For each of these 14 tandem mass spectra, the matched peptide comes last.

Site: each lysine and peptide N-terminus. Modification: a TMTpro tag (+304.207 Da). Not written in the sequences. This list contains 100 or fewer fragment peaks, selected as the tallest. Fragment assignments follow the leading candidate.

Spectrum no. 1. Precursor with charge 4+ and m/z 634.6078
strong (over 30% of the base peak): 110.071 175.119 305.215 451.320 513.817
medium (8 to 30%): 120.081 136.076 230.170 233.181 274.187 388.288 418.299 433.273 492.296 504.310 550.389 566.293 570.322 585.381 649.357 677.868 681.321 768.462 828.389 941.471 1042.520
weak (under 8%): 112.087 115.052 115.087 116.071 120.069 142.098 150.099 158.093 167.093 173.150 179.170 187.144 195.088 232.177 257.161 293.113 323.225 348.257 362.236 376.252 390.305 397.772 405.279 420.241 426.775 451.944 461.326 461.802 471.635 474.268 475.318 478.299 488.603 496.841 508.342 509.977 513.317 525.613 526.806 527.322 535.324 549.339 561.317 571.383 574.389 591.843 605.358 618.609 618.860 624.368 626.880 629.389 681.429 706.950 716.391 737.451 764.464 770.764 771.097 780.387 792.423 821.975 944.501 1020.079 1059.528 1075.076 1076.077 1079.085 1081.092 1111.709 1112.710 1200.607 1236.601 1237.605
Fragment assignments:
- 451.320: y1 +K
- 706.950: y6 2+
- 471.635: y6 3+
- 764.464: y7 2+ +D
- 509.977: y7 3+
- 821.975: y8 2+ +D
- 433.273: b1 +Q
- 504.310: b2 +A
- 780.387: b4 +EM[Oxidation]
- 1236.601: b8
- 716.391: b4-CH4SO
- 944.501: b6-CH4SO
- 1059.528: b7-CH4SO
- 405.279: a1
- 605.358: a3
- 618.609: precursor-CH4SO 4+
- 112.087: R-NH3 immonium
- 305.215: whole tag
- 618.860: precursor-CH4SO 4+ isotope
- 1237.605: b8 isotope
Matches: {"QAEM[Oxidation]LDDLMEKRK": "90%"}

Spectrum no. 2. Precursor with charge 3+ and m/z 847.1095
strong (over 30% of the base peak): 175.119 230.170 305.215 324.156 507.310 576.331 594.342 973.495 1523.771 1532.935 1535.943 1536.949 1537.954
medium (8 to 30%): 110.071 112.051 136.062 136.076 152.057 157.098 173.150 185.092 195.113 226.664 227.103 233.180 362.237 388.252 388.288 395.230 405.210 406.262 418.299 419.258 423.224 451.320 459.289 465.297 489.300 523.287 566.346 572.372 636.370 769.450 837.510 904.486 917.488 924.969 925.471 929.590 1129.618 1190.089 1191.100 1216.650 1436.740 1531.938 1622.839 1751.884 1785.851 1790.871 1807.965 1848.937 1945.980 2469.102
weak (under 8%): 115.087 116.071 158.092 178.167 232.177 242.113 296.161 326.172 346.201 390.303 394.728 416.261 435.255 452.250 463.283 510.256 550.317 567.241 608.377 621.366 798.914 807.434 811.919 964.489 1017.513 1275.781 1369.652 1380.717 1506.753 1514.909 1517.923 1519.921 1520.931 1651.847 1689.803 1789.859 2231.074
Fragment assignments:
- 175.119: y1 +R
- 405.210: y3 +TE
- 837.510: y4 +K
- 419.258: y4 2+
- 1129.618: y6 +YE
- 1216.650: y7 +S
- 1436.740: y9 +GY
- 1523.771: y10 +S
- 1622.839: y11 +V
- 811.919: y11 2+
- 1751.884: y12 +E
- 1848.937: y13 +P
- 924.969: y13 2+
- 1945.980: y14 +P
- 973.495: y14 2+
- 406.262: b1 +T
- 507.310: b2 +T
- 594.342: b3 +S
- 917.488: b6 +PPE
- 158.092: y1-NH3
- 1506.753: y10-NH3
- 964.489: y14-H2O 2+
- 489.300: b2-H2O
- 576.331: b3-H2O
- 566.346: a3
- 324.156: int(PPE)
- 326.172: int(PEV)
- 423.224: int(PPEV)
- 510.256: int(PPEVS)
- 136.076: Y immonium
- 305.215: whole tag
- 925.471: y13 2+ isotope
Matches: {"TTSPPEVSGYSYEKTER": "99%"}

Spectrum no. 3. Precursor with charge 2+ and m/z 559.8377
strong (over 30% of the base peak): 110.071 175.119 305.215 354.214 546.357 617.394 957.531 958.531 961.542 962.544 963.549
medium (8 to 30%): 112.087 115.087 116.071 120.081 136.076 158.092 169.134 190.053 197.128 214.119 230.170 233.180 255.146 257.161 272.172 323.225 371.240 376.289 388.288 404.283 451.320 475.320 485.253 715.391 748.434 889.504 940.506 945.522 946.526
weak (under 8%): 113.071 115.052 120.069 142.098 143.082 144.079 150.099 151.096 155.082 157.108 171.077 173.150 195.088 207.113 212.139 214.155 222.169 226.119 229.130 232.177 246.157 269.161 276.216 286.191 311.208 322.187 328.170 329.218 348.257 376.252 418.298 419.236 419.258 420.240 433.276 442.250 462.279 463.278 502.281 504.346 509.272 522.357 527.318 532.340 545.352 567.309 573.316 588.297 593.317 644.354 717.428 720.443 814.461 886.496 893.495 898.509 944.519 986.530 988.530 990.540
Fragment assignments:
- 175.119: y1 +R
- 371.240: y3 +PV
- 502.281: y4 +M
- 573.316: y5 +A
- 644.354: y6 +A
- 715.391: y7 +A
- 404.283: b1 +V
- 475.320: b2 +A
- 546.357: b3 +A
- 617.394: b4 +A
- 748.434: b5 +M
- 157.108: y1-H2O
- 158.092: y1-NH3
- 257.161: y2-NH3
- 354.214: y3-NH3
- 485.253: y4-NH3
- 376.289: a1
- 720.443: a5
- 214.119: int(AAA)
- 328.170: int(MPV)
- 112.087: R-NH3 immonium
- 305.215: whole tag
Matches: {"VAAAMPVR": "99%"}

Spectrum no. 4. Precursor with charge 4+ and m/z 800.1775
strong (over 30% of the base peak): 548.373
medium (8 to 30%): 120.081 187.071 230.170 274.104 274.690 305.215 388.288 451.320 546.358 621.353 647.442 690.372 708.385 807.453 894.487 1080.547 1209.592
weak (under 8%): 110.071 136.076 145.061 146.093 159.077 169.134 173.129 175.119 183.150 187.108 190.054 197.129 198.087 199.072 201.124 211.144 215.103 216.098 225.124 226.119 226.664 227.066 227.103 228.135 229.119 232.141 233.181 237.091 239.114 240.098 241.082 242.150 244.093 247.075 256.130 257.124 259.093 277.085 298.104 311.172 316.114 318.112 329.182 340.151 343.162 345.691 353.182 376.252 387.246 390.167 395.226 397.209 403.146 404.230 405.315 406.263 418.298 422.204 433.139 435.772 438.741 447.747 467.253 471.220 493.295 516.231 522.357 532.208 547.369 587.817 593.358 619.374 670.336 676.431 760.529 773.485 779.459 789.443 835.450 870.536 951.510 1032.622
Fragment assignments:
- 451.320: y1 +K
- 548.373: y2 +P
- 274.690: y2 2+
- 647.442: y3 +V
- 760.529: y4 +I
- 406.263: b1 +T
- 493.295: b2 +S
- 621.353: b3 +Q
- 708.385: b4 +S
- 807.453: b5 +V
- 894.487: b6 +S
- 951.510: b7 +G
- 1080.547: b8 +E
- 1209.592: b9 +E
- 690.372: b4-H2O
- 789.443: b5-H2O
- 593.358: a3
- 779.459: a5
- 145.061: int(SG)
- 159.077: int(GE-CO)
- 169.134: int(VP-CO)
- 173.129: int(LS-CO)
- 187.071: int(GE)
- 187.108: int(SV)
- 197.129: int(VP)
- 198.087: int(SQ-H2O)
- 201.124: int(LS)
- 215.103: int(DV)
- 216.098: int(SQ)
- 228.135: int(VQ)
- 229.119: int(ID)
- 241.082: int(EE-H2O)
- 242.150: int(QL)
- 247.075: int(MD)
- 257.124: int(QQ)
- 259.093: int(EE)
- 274.104: int(SGE)
- 298.104: int(GEE-H2O)
- 311.172: int(QLS-H2O)
- 316.114: int(GEE)
- 318.112: int(DAM)
- 329.182: int(QLS)
- 343.162: int(DVQ)
- 403.146: int(SGEE)
- 433.139: int(DAMD)
- 471.220: int(DVQQ)
- 305.215: whole tag
Matches: {"TSQSVSGEEIDAMDVQQLSQIVPK": "99%"}

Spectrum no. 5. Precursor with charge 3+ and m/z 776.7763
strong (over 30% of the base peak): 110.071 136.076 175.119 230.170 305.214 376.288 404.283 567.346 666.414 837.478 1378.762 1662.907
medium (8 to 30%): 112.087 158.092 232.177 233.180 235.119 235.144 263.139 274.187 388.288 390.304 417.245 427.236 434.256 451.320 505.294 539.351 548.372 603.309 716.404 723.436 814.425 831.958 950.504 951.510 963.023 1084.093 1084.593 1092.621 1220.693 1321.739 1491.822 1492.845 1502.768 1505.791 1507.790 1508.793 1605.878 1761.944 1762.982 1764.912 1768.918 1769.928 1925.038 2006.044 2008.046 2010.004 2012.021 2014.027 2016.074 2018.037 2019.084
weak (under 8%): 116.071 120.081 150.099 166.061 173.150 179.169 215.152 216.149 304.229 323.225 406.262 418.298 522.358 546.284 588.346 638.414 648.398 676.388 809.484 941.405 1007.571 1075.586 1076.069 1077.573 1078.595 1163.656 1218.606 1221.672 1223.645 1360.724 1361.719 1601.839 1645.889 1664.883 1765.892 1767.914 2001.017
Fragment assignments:
- 175.119: y1 +R
- 417.245: y3 +LE
- 546.284: y4 +E
- 603.309: y5 +G
- 1220.693: y9
- 1321.739: y10 +T
- 1378.762: y11 +G
- 1605.878: y13 +NL
- 1662.907: y14 +G
- 831.958: y14 2+
- 1925.038: y16 +YV
- 963.023: y16 2+
- 404.283: b1 +V
- 567.346: b2 +Y
- 666.414: b3 +V
- 723.436: b4 +G
- 837.478: b5 +N
- 158.092: y1-NH3
- 1645.889: y14-NH3
- 648.398: b3-H2O
- 376.288: a1
- 539.351: a2
- 638.414: a3
- 809.484: a5
- 235.144: int(YV-CO)
- 263.139: int(YV)
- 112.087: R-NH3 immonium
- 136.076: Y immonium
- 305.214: whole tag
Matches: {"VYVGNLGTGAGKGELER": "99%"}

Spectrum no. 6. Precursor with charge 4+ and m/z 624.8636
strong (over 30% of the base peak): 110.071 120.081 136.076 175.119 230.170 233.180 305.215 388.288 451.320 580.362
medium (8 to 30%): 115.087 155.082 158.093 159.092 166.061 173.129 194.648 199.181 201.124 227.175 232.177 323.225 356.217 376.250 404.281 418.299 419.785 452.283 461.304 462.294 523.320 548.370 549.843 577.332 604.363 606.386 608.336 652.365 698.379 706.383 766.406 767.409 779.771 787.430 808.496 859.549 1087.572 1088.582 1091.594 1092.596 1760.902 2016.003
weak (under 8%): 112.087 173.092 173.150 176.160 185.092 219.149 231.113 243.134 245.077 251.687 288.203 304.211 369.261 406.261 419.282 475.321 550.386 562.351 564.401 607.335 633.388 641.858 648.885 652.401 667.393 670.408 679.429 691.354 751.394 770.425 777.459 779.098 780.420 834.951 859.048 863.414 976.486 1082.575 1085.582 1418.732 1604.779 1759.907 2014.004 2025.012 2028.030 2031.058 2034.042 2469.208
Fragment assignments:
- 451.320: y1 +K
- 304.211: y2 2+ +R
- 787.430: y10 2+
- 1759.907: y12 +AD
- 369.261: b1 2+ +K
- 462.294: b3 2+ +AD
- 577.332: b5 2+ +TE
- 641.858: b6 2+ +E
- 706.383: b7 2+ +E
- 808.496: y4-NH3
- 461.304: y5-NH3 2+
- 112.087: R-NH3 immonium
- 120.081: F immonium
- 305.215: whole tag
- 1760.902: y12 isotope
Matches: {"KADTEEEFLAFRK": "99%"}

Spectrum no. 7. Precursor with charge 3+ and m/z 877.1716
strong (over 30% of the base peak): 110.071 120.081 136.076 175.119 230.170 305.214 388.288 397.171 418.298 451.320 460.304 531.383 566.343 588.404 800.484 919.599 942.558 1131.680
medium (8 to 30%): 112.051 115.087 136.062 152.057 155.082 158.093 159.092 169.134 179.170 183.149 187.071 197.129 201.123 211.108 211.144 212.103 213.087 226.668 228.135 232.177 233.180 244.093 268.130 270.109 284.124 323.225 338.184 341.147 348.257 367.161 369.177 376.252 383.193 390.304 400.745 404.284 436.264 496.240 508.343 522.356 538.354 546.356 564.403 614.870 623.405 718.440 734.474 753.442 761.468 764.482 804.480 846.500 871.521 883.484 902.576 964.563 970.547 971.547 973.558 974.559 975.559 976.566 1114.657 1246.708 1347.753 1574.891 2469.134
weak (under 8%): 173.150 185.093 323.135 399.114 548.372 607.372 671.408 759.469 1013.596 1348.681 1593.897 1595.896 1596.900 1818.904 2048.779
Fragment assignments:
- 175.119: y1 +R
- 919.599: y6
- 460.304: y6 2+
- 1131.680: y8 +PD
- 566.343: y8 2+
- 1246.708: y9 +D
- 1347.753: y10 +T
- 1574.891: y12 +NL
- 418.298: b1 +L
- 531.383: b2 +L
- 588.404: b3 +G
- 800.484: b5 +PD
- 871.521: b6 +A
- 942.558: b7 +A
- 1595.896: b13
- 158.093: y1-NH3
- 902.576: y6-NH3
- 1114.657: y8-NH3
- 390.304: a1
- 244.093: int(DGA)
- 270.109: int(GPD)
- 284.124: int(PDA)
- 341.147: int(GPDA)
- 383.193: int(LGPD)
- 305.214: whole tag
- 1596.900: b13 isotope
Matches: {"LLGPDAAINLTDPDGALAKR": "99%"}

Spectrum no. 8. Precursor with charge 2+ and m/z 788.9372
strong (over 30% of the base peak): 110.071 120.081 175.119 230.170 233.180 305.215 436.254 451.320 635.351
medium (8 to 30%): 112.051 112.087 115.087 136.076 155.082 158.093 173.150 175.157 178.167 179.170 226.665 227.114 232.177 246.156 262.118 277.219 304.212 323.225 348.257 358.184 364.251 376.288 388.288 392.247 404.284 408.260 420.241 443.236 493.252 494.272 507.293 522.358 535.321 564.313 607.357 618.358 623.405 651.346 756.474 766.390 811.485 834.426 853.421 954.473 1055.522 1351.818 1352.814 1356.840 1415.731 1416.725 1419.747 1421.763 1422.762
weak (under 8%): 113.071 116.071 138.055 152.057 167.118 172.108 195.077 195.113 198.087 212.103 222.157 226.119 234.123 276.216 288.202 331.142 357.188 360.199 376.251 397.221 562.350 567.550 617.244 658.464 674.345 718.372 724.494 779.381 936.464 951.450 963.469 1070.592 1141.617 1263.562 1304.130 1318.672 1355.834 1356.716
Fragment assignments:
- 451.320: y1 +K
- 522.358: y2 +A
- 623.405: y3 +T
- 811.485: y5 +ST
- 1070.592: y8 +GAM
- 1141.617: y9 +A
- 436.254: b1 +M
- 507.293: b2 +A
- 564.313: b3 +G
- 635.351: b4 +A
- 766.390: b5 +M
- 853.421: b6 +S
- 954.473: b7 +T
- 1055.522: b8 +T
- 936.464: b7-H2O
- 408.260: a1
- 607.357: a4
- 331.142: int(AGAM)
- 305.215: whole tag
Matches: {"MAGAMSTTAK": "99%"}

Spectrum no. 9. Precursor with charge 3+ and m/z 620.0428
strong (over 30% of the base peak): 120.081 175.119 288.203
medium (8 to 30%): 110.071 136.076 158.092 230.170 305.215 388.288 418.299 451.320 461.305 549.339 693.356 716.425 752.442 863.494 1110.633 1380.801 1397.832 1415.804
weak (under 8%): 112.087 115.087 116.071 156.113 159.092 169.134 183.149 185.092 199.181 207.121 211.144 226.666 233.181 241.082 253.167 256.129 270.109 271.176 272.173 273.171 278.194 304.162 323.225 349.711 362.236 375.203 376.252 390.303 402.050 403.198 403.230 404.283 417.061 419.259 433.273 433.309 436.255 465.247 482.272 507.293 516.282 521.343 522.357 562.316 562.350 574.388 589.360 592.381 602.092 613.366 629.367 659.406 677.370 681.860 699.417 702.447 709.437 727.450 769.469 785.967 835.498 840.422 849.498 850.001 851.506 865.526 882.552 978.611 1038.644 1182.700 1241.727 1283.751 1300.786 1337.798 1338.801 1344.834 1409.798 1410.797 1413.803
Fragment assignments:
- 175.119: y1 +R
- 288.203: y2 +I
- 403.230: y3 +D
- 769.469: y6 +PIR
- 882.552: y7 +L
- 1300.786: y11
- 1397.832: y12 +P
- 699.417: y12 2+
- 362.236: b1 +G
- 461.305: b2 +V
- 659.406: b4 +PT
- 716.425: b5 +G
- 863.494: b6 +F
- 785.967: b12 2+
- 158.092: y1-NH3
- 271.176: y2-NH3
- 752.442: y6-NH3
- 865.526: y7-NH3
- 978.611: y8-NH3
- 1182.700: y10-NH3
- 1283.751: y11-NH3
- 1380.801: y12-NH3
- 433.309: a2
- 835.498: a6
- 183.149: int(LP-CO)
- 211.144: int(LP)
- 256.129: int(PTG)
- 403.198: int(PTGF)
- 482.272: int(PIRD)
- 516.282: int(PTGFI)
- 629.367: int(PTGFIL)
- 112.087: R-NH3 immonium
- 120.081: F immonium
- 305.215: whole tag
Matches: {"GVPTGFILPIRDIR": "99%"}

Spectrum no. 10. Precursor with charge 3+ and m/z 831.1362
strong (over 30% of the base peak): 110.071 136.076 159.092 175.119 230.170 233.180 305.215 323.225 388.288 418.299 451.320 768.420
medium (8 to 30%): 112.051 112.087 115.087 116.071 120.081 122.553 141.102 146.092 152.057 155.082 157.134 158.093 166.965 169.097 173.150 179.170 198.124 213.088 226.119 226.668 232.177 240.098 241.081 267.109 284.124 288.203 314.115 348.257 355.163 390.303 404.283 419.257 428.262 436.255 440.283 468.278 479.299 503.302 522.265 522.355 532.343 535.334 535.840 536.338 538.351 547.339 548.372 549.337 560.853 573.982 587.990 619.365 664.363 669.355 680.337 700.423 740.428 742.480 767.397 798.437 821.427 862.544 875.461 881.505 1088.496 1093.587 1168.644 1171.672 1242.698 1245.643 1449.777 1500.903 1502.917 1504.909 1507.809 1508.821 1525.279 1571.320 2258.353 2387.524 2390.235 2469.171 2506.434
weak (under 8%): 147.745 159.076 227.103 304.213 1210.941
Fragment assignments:
- 451.320: y1 +K
- 538.351: y2 +S
- 798.437: y4 +EM
- 468.278: b1 +Y
- 669.355: b4 +GSG
- 768.420: b5 +V
- 881.505: b6 +L
- 1093.587: b8 +PD
- 440.283: a1
- 740.428: a5
- 136.076: Y immonium
- 305.215: whole tag
Matches: {"YGSGVLPDAPKEMSK": "90%"}

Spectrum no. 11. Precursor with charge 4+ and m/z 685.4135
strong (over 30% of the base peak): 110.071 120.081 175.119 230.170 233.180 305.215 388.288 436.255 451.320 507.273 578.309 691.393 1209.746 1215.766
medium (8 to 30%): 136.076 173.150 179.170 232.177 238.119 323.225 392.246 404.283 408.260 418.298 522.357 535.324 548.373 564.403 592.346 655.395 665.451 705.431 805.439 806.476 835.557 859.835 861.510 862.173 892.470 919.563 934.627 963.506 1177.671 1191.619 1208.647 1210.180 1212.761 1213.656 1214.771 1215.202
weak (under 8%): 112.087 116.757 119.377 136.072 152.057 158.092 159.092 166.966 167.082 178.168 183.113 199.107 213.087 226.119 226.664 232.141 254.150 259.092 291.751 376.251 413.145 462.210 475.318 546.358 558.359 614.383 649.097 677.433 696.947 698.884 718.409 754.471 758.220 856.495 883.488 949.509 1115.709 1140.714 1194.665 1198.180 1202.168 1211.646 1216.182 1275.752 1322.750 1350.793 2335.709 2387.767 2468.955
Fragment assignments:
- 451.320: y1 +K
- 1115.709: y4 +MTK
- 558.359: y4 2+
- 392.246: b1 +S
- 507.273: b2 +D
- 578.309: b3 +A
- 691.393: b4 +L
- 805.439: b5 +N
- 892.470: b6 +S
- 963.506: b7 +A
- 1191.619: b9 +ID
- 305.215: whole tag
Matches: {"SDALNSAIDKMTKK": "99%"}

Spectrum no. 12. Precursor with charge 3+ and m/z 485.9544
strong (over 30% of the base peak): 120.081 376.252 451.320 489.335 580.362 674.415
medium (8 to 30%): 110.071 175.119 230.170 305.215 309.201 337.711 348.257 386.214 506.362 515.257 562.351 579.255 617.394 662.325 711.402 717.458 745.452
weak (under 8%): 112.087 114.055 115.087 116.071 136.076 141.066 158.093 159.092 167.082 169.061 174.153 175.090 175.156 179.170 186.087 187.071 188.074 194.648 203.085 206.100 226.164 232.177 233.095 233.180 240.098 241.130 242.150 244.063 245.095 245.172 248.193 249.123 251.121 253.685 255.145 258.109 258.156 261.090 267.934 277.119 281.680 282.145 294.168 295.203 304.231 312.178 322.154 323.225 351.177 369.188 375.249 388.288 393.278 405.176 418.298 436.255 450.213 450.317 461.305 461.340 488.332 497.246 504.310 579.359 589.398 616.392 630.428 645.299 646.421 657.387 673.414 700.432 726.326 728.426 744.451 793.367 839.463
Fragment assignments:
- 451.320: y1 +K
- 226.164: y1 2+
- 580.362: y2 +E
- 711.402: y3 +M
- 839.463: y5 +GA
- 376.252: b1 +A
- 489.335: b2 +L
- 617.394: b3 +Q
- 674.415: b4 +G
- 745.452: b5 +A
- 562.351: y2-H2O
- 281.680: y2-H2O 2+
- 657.387: b4-NH3
- 728.426: b5-NH3
- 348.257: a1
- 461.340: a2
- 589.398: a3
- 646.421: a4
- 717.458: a5
- 158.093: int(QG-CO)
- 175.090: int(AM-CO)
- 186.087: int(QG)
- 203.085: int(AM)
- 233.095: int(ME-CO)
- 242.150: int(LQ)
- 261.090: int(ME)
- 305.215: whole tag
Matches: {"ALQGAMEK": "99%"}

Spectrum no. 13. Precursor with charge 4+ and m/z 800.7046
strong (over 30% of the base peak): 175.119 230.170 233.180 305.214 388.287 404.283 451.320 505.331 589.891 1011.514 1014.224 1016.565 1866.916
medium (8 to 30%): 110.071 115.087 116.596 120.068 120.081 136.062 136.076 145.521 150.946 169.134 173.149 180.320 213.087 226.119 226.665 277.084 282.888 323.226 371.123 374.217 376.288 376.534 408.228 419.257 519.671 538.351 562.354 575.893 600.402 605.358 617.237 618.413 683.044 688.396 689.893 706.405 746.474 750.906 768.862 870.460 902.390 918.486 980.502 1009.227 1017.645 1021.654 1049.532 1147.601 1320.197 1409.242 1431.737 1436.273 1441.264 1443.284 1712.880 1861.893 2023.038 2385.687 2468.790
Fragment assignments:
- 451.320: y1 +K
- 538.351: y2 +S
- 689.893: y10 2+
- 1011.514: y17 2+
- 404.283: b1 +V
- 505.331: b2 +T
- 618.413: b3 +L
- 746.474: b4 +Q
- 589.891: b5 2+ +K
- 600.402: b3-H2O
- 376.288: a1
- 305.214: whole tag
Matches: {"VTLQKPGESSGEGLRPQMASSK": "90%"}

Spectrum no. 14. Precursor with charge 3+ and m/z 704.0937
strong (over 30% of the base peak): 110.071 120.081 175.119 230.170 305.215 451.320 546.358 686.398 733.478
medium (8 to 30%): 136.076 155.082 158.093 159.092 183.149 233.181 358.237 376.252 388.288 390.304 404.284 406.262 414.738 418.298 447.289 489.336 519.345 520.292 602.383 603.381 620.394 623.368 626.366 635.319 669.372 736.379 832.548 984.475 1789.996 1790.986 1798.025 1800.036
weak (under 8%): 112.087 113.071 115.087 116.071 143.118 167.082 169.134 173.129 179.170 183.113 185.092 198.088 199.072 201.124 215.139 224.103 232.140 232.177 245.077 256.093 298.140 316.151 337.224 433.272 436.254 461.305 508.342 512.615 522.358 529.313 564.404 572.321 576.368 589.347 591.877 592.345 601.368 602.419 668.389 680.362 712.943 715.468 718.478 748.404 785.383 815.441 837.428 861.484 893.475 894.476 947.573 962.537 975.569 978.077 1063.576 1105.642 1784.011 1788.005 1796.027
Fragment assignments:
- 175.119: y1 +R
- 589.347: y5
- 686.398: y6 +P
- 815.441: y7 +E
- 418.298: b1 +I
- 489.336: b2 +A
- 603.381: b3 +N
- 591.877: b5 2+ +FK
- 712.943: b7 2+ +IE
- 158.093: y1-NH3
- 572.321: y5-NH3
- 669.372: y6-NH3
- 390.304: a1
- 112.087: R-NH3 immonium
- 120.081: F immonium
- 305.215: whole tag
Matches: {"IANFKIEPPGLFR": "99%"}

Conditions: The sample under study is from Homo sapiens. Sample conditions: strain: LNCaP; material: nuclear lysate. Protease used: trypsin. Fragmentation by HCD; spectra measured on Orbitrap Exploris 480.